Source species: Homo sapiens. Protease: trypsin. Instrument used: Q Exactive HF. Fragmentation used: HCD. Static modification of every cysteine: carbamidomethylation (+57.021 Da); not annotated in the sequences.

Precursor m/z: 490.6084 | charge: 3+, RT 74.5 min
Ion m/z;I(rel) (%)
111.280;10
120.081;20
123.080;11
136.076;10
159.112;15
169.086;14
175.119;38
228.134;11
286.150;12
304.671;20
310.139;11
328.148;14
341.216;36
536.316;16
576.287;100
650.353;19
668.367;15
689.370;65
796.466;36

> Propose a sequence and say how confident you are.
QVIPETLLSWQR (very strong)

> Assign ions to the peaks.
y1 175.119 | b2 228.134 | y2-NH3 286.150 | int PET-H2O 310.139 | int PET 328.148 | b3 341.216 | y4 576.287 | b6-H2O 650.353 | b6 668.367 | y5 689.370

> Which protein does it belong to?
Phospholipase B-like 1 (PLBD1, Q6P4A8), residues 314 to 325.

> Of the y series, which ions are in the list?
y1, y4 and y5.

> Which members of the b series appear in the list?
b2, b3 and b6.

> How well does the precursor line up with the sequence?
m/z (calc) = 490.6085; error = -0.3 ppm.